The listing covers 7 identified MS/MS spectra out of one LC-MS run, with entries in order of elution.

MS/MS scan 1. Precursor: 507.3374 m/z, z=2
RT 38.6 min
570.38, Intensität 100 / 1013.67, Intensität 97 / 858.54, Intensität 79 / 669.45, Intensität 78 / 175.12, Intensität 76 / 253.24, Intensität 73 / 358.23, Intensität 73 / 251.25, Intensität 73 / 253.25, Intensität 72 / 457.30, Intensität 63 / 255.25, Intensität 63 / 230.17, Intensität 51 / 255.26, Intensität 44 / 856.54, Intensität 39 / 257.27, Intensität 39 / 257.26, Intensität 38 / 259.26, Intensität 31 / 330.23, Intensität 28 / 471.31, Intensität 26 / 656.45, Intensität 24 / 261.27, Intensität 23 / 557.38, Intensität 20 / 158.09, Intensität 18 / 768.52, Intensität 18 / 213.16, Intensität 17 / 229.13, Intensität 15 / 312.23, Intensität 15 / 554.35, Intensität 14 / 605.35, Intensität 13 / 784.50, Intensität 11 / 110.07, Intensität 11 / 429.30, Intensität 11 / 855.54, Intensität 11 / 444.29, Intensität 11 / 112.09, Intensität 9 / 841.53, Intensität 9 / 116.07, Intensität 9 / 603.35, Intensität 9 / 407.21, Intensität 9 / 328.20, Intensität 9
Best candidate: (tmt)-QVLVVAR (confident)
Peak assignments:
570.38, Intensität 100 <b3+> / 1013.67, Intensität 97 <precursor+> / 858.54, Intensität 79 <?> / 669.45, Intensität 78 <b4+> / 175.12, Intensität 76 <y1+> / 253.24, Intensität 73 <?> / 358.23, Intensität 73 <b1+> / 251.25, Intensität 73 <?> / 253.25, Intensität 72 <?> / 457.30, Intensität 63 <b2+> / 255.25, Intensität 63 <?> / 230.17, Intensität 51 <whole tag> / 255.26, Intensität 44 <?> / 856.54, Intensität 39 <?> / 257.27, Intensität 39 <?> / 257.26, Intensität 38 <?> / 259.26, Intensität 31 <?> / 330.23, Intensität 28 <a1+> / 471.31, Intensität 26 <?> / 656.45, Intensität 24 <y6+> / 261.27, Intensität 23 <?> / 557.38, Intensität 20 <y5+> / 158.09, Intensität 18 <y1-NH3+> / 768.52, Intensität 18 <b5+> / 213.16, Intensität 17 <?> / 229.13, Intensität 15 <y2-NH3+> / 312.23, Intensität 15 <VLV internal> / 554.35, Intensität 14 <?> / 605.35, Intensität 13 <?> / 784.50, Intensität 11 <?> / 110.07, Intensität 11 <?> / 429.30, Intensität 11 <a2+> / 855.54, Intensität 11 <?> / 444.29, Intensität 11 <y4+> / 112.09, Intensität 9 <imm(R-NH3)> / 841.53, Intensität 9 <?> / 116.07, Intensität 9 <?> / 603.35, Intensität 9 <?> / 407.21, Intensität 9 <?> / 328.20, Intensität 9 <y3-NH3+>

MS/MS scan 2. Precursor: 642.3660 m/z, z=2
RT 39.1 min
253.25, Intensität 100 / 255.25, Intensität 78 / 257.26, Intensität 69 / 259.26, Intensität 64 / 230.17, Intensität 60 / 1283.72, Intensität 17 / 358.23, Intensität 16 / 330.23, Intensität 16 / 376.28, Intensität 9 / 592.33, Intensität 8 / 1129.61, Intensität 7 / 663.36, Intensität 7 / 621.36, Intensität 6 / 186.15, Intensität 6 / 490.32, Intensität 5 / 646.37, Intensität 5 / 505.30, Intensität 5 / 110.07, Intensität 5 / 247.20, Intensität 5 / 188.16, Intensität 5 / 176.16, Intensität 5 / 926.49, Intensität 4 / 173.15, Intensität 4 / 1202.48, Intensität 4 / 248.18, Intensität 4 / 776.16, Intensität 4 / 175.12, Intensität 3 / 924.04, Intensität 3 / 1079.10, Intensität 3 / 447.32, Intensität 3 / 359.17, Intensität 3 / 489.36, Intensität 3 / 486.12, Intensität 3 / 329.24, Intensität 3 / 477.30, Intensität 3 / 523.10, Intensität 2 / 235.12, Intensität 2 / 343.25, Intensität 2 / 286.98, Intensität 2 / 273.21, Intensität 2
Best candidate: (tmt)-QFSAMNK(tmt) (probable)
Peak assignments:
253.25, Intensität 100 <?> / 255.25, Intensität 78 <?> / 257.26, Intensität 69 <?> / 259.26, Intensität 64 <?> / 230.17, Intensität 60 <whole tag> / 1283.72, Intensität 17 <precursor+> / 358.23, Intensität 16 <b1+> / 330.23, Intensität 16 <a1+> / 376.28, Intensität 9 <y1+> / 592.33, Intensität 8 <b3+> / 1129.61, Intensität 7 <?> / 663.36, Intensität 7 <b4+> / 621.36, Intensität 6 <y3+> / 186.15, Intensität 6 <?> / 490.32, Intensität 5 <y2+> / 646.37, Intensität 5 <?> / 505.30, Intensität 5 <b2+> / 110.07, Intensität 5 <?> / 247.20, Intensität 5 <?> / 188.16, Intensität 5 <?> / 176.16, Intensität 5 <?> / 926.49, Intensität 4 <y6+> / 173.15, Intensität 4 <?> / 1202.48, Intensität 4 <?> / 248.18, Intensität 4 <?> / 776.16, Intensität 4 <?> / 175.12, Intensität 3 <?> / 924.04, Intensität 3 <?> / 1079.10, Intensität 3 <?> / 447.32, Intensität 3 <?> / 359.17, Intensität 3 <?> / 489.36, Intensität 3 <?> / 486.12, Intensität 3 <?> / 329.24, Intensität 3 <?> / 477.30, Intensität 3 <a2+> / 523.10, Intensität 2 <?> / 235.12, Intensität 2 <?> / 343.25, Intensität 2 <?> / 286.98, Intensität 2 <?> / 273.21, Intensität 2 <?>

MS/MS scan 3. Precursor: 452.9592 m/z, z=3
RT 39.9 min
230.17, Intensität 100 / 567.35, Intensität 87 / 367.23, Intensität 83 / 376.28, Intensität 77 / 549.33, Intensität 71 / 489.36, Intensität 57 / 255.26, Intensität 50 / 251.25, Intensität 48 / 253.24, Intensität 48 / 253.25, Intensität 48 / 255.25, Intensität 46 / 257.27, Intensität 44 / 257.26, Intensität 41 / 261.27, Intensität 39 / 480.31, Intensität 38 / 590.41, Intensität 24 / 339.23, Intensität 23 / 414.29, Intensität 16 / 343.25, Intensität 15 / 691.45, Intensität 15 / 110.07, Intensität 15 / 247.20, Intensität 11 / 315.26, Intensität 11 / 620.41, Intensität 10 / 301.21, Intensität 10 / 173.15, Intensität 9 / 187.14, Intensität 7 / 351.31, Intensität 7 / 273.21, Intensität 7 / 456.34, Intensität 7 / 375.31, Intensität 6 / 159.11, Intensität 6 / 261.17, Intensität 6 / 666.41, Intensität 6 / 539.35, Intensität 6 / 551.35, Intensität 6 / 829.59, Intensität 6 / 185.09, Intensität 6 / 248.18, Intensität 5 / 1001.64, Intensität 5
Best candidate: (tmt)-HLSVTTLK(tmt) (confident)
Peak assignments:
230.17, Intensität 100 <whole tag> / 567.35, Intensität 87 <b3+> / 367.23, Intensität 83 <b1+> / 376.28, Intensität 77 <y1+> / 549.33, Intensität 71 <b3-H2O+> / 489.36, Intensität 57 <y2+> / 255.26, Intensität 50 <?> / 251.25, Intensität 48 <?> / 253.24, Intensität 48 <?> / 253.25, Intensität 48 <?> / 255.25, Intensität 46 <?> / 257.27, Intensität 44 <?> / 257.26, Intensität 41 <?> / 261.27, Intensität 39 <?> / 480.31, Intensität 38 <b2+> / 590.41, Intensität 24 <y3+> / 339.23, Intensität 23 <a1+> / 414.29, Intensität 16 <?> / 343.25, Intensität 15 <?> / 691.45, Intensität 15 <y4+> / 110.07, Intensität 15 <imm(H)> / 247.20, Intensität 11 <?> / 315.26, Intensität 11 <?> / 620.41, Intensität 10 <?> / 301.21, Intensität 10 <?> / 173.15, Intensität 9 <?> / 187.14, Intensität 7 <?> / 351.31, Intensität 7 <?> / 273.21, Intensität 7 <?> / 456.34, Intensität 7 <?> / 375.31, Intensität 6 <?> / 159.11, Intensität 6 <?> / 261.17, Intensität 6 <?> / 666.41, Intensität 6 <b4+> / 539.35, Intensität 6 <a3+> / 551.35, Intensität 6 <?> / 829.59, Intensität 6 <?> / 185.09, Intensität 6 <?> / 248.18, Intensität 5 <?> / 1001.64, Intensität 5 <?>

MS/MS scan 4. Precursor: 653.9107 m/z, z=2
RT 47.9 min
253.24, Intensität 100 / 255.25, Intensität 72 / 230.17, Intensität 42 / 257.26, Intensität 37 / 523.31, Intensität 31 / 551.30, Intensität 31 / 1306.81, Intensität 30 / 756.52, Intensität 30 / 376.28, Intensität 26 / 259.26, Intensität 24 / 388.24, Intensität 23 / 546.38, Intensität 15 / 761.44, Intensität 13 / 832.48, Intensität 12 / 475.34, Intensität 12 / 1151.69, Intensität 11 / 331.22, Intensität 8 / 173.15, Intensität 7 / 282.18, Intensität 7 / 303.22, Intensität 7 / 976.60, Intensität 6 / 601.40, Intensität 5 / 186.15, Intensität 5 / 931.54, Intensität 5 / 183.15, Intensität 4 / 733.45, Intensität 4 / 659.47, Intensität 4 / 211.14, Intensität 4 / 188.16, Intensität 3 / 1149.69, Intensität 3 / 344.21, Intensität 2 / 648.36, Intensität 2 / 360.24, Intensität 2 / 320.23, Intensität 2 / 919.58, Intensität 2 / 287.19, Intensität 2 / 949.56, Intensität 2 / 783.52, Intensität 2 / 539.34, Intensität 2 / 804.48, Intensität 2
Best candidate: (tmt)-TGYPLAVK(tmt) (confident)
Peak assignments:
253.24, Intensität 100 <?> / 255.25, Intensität 72 <?> / 230.17, Intensität 42 <whole tag> / 257.26, Intensität 37 <?> / 523.31, Intensität 31 <a3+> / 551.30, Intensität 31 <b3+> / 1306.81, Intensität 30 <precursor+> / 756.52, Intensität 30 <y5+> / 376.28, Intensität 26 <y1+> / 259.26, Intensität 24 <?> / 388.24, Intensität 23 <b2+> / 546.38, Intensität 15 <y3+> / 761.44, Intensität 13 <b5+> / 832.48, Intensität 12 <b6+> / 475.34, Intensität 12 <y2+> / 1151.69, Intensität 11 <?> / 331.22, Intensität 8 <b1+> / 173.15, Intensität 7 <?> / 282.18, Intensität 7 <PLA internal> / 303.22, Intensität 7 <a1+> / 976.60, Intensität 6 <y7+> / 601.40, Intensität 5 <?> / 186.15, Intensität 5 <?> / 931.54, Intensität 5 <b7+> / 183.15, Intensität 4 <?> / 733.45, Intensität 4 <a5+> / 659.47, Intensität 4 <y4+> / 211.14, Intensität 4 <?> / 188.16, Intensität 3 <?> / 1149.69, Intensität 3 <?> / 344.21, Intensität 2 <?> / 648.36, Intensität 2 <b4+> / 360.24, Intensität 2 <a2+> / 320.23, Intensität 2 <?> / 919.58, Intensität 2 <y6+> / 287.19, Intensität 2 <?> / 949.56, Intensität 2 <?> / 783.52, Intensität 2 <?> / 539.34, Intensität 2 <?> / 804.48, Intensität 2 <a6+>

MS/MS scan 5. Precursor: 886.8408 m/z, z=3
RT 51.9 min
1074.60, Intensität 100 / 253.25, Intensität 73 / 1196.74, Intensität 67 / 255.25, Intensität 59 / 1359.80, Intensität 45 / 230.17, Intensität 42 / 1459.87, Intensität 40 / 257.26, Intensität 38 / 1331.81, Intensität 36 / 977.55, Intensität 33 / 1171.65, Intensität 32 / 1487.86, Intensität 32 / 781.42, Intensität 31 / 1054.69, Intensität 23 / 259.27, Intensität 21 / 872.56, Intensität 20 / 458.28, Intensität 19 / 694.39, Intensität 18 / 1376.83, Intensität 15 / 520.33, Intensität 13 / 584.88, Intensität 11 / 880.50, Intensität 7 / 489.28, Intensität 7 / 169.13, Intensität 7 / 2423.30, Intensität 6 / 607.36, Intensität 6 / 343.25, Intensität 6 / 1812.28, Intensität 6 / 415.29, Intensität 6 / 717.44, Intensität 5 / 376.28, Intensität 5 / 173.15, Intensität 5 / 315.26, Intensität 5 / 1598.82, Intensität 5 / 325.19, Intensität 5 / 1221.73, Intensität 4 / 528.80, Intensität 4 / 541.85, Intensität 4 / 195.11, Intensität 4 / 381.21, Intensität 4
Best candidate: (tmt)-LDGK(tmt)PLNYQPPPVSSSGSK(tmt) (confident)
Peak assignments:
1074.60, Intensität 100 <y9+> / 253.25, Intensität 73 <?> / 1196.74, Intensität 67 <b7+> / 255.25, Intensität 59 <?> / 1359.80, Intensität 45 <b8+> / 230.17, Intensität 42 <whole tag> / 1459.87, Intensität 40 <a9+> / 257.26, Intensität 38 <?> / 1331.81, Intensität 36 <a8+> / 977.55, Intensität 33 <y8+> / 1171.65, Intensität 32 <y10+> / 1487.86, Intensität 32 <b9+> / 781.42, Intensität 31 <y6+> / 1054.69, Intensität 23 <?> / 259.27, Intensität 21 <?> / 872.56, Intensität 20 <b4+> / 458.28, Intensität 19 <b2+> / 694.39, Intensität 18 <y5+> / 1376.83, Intensität 15 <?> / 520.33, Intensität 13 <y3+> / 584.88, Intensität 11 <?> / 880.50, Intensität 7 <y7+> / 489.28, Intensität 7 <y8++> / 169.13, Intensität 7 <?> / 2423.30, Intensität 6 <?> / 607.36, Intensität 6 <y4+> / 343.25, Intensität 6 <b1+> / 1812.28, Intensität 6 <?> / 415.29, Intensität 6 <GK(tmt) internal> / 717.44, Intensität 5 <?> / 376.28, Intensität 5 <y1+> / 173.15, Intensität 5 <?> / 315.26, Intensität 5 <a1+> / 1598.82, Intensität 5 <?> / 325.19, Intensität 5 <PLN internal> / 1221.73, Intensität 4 <?> / 528.80, Intensität 4 <y9-H2O++> / 541.85, Intensität 4 <b6++> / 195.11, Intensität 4 <PP internal> / 381.21, Intensität 4 <PPVS internal>

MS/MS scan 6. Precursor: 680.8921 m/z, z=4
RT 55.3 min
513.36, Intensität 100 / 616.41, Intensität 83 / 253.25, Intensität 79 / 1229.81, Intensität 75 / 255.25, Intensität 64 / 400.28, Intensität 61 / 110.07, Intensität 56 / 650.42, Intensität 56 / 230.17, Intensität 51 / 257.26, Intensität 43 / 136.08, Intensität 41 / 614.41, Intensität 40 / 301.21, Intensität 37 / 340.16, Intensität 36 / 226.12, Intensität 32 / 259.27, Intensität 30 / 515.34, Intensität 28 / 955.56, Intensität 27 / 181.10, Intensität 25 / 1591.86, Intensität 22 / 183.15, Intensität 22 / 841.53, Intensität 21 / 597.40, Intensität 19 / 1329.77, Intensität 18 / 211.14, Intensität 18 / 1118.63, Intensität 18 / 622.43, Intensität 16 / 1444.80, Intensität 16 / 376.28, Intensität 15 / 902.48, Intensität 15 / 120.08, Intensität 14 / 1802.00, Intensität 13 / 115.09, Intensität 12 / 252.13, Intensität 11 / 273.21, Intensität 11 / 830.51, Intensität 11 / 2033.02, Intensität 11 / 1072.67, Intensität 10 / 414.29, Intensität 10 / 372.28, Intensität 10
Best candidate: (tmt)-AVLHPTAPLFDQETQTLK(tmt)PR (probable)
Peak assignments:
513.36, Intensität 100 <b3+> / 616.41, Intensität 83 <?> / 253.25, Intensität 79 <?> / 1229.81, Intensität 75 <?> / 255.25, Intensität 64 <?> / 400.28, Intensität 61 <b2+> / 110.07, Intensität 56 <imm(H)> / 650.42, Intensität 56 <b4+> / 230.17, Intensität 51 <whole tag> / 257.26, Intensität 43 <?> / 136.08, Intensität 41 <?> / 614.41, Intensität 40 <?> / 301.21, Intensität 37 <b1+> / 340.16, Intensität 36 <?> / 226.12, Intensität 32 <?> / 259.27, Intensität 30 <?> / 515.34, Intensität 28 <?> / 955.56, Intensität 27 <?> / 181.10, Intensität 25 <?> / 1591.86, Intensität 22 <y11+> / 183.15, Intensität 22 <?> / 841.53, Intensität 21 <?> / 597.40, Intensität 19 <?> / 1329.77, Intensität 18 <y9+> / 211.14, Intensität 18 <?> / 1118.63, Intensität 18 <?> / 622.43, Intensität 16 <a4+> / 1444.80, Intensität 16 <y10+> / 376.28, Intensität 15 <?> / 902.48, Intensität 15 <?> / 120.08, Intensität 14 <imm(F)> / 1802.00, Intensität 13 <y13+> / 115.09, Intensität 12 <?> / 252.13, Intensität 11 <?> / 273.21, Intensität 11 <a1+> / 830.51, Intensität 11 <b6-H2O+> / 2033.02, Intensität 11 <?> / 1072.67, Intensität 10 <y7+> / 414.29, Intensität 10 <?> / 372.28, Intensität 10 <a2+>

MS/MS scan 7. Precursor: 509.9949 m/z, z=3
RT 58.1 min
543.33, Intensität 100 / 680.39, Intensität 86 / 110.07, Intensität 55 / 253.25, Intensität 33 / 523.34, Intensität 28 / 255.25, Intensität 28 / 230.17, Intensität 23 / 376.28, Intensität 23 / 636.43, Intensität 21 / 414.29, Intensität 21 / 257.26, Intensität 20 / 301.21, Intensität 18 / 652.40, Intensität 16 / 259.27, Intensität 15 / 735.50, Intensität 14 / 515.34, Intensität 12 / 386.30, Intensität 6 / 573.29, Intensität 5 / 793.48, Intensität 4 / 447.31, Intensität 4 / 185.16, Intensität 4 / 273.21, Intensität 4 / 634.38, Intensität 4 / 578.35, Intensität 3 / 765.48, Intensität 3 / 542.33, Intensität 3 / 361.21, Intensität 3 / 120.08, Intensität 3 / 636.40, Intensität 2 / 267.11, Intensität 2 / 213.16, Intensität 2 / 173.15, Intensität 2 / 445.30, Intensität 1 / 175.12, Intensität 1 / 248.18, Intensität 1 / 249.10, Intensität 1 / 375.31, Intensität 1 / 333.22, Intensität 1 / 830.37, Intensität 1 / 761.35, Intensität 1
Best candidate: (tmt)-AIEHIVLFK(tmt) (confident)
Peak assignments:
543.33, Intensität 100 <b3+> / 680.39, Intensität 86 <b4+> / 110.07, Intensität 55 <imm(H)> / 253.25, Intensität 33 <?> / 523.34, Intensität 28 <y2+> / 255.25, Intensität 28 <?> / 230.17, Intensität 23 <whole tag> / 376.28, Intensität 23 <y1+> / 636.43, Intensität 21 <y3+> / 414.29, Intensität 21 <b2+> / 257.26, Intensität 20 <?> / 301.21, Intensität 18 <b1+> / 652.40, Intensität 16 <a4+> / 259.27, Intensität 15 <?> / 735.50, Intensität 14 <y4+> / 515.34, Intensität 12 <a3+> / 386.30, Intensität 6 <a2+> / 573.29, Intensität 5 <?> / 793.48, Intensität 4 <b5+> / 447.31, Intensität 4 <?> / 185.16, Intensität 4 <IV-CO internal> / 273.21, Intensität 4 <a1+> / 634.38, Intensität 4 <?> / 578.35, Intensität 3 <?> / 765.48, Intensität 3 <a5+> / 542.33, Intensität 3 <?> / 361.21, Intensität 3 <?> / 120.08, Intensität 3 <imm(F)> / 636.40, Intensität 2 <?> / 267.11, Intensität 2 <EH internal> / 213.16, Intensität 2 <IV internal> / 173.15, Intensität 2 <?> / 445.30, Intensität 1 <?> / 175.12, Intensität 1 <?> / 248.18, Intensität 1 <?> / 249.10, Intensität 1 <EH-H2O internal> / 375.31, Intensität 1 <?> / 333.22, Intensität 1 <?> / 830.37, Intensität 1 <?> / 761.35, Intensität 1 <?>

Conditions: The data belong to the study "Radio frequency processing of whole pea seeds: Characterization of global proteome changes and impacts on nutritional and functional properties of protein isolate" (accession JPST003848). The material is from Lathyrus oleraceus subsp. oleraceus. Experimental condition: material: seed protein isolate. Protease for the digest: trypsin. For these measurements the instrument was Q Exactive.